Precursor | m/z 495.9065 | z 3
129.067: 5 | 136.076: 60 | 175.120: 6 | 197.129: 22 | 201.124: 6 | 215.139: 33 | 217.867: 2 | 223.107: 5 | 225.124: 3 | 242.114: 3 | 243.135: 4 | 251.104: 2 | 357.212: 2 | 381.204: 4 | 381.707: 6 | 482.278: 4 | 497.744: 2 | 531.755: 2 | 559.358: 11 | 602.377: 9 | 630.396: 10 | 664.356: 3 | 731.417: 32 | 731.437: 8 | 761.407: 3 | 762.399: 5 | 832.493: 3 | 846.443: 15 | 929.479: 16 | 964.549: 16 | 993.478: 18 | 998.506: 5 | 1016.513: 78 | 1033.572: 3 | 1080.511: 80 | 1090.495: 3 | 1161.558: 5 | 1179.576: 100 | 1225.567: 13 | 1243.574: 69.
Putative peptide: EIYSM[Oxidation]DEGIRTR
Confidence in the match: 99%
Also possible: nothing close
Chemical formula: C61H100N18O23S; Monoisotopic mass: 1484.6929 Da; Mass error: +3.2 ppm; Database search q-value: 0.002; Taxon: Homo sapiens; Observed mass: 1484.698 Da; Residues whose order the peaks leave open: E1-I2, G8-T11
What each peak is: [(136.076, "imm Y"), (175.120, "y1+"), (215.139, "a2+"), (223.107, "int. YS-CO"), (225.124, "b2-H2O+"), (243.135, "b2+"), (251.104, "int. YS"), (531.755, "y9-H2O++"), (602.377, "y5+"), (731.417, "y6+"), (846.443, "y7+"), (929.479, "y8-CH4SO+"), (993.478, "y8+"), (1016.513, "y9-CH4SO+"), (1080.511, "y9+"), (1179.576, "y10-CH4SO+"), (1225.567, "y10-H2O+"), (1243.574, "y10+")]
Probable co-eluting peptide: GTTTATVLAR (2+, m/z 495.78): y5+ 559.358, y6+ 630.396, y7+ 731.437, y8+ 832.493

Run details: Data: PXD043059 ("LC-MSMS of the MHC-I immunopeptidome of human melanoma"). Origin (species): Homo sapiens. Conditions of this sample: extract: MHC class I immunoprecipitated peptides. No protease step here; the peptides were measured undigested. Measured on orbitrap.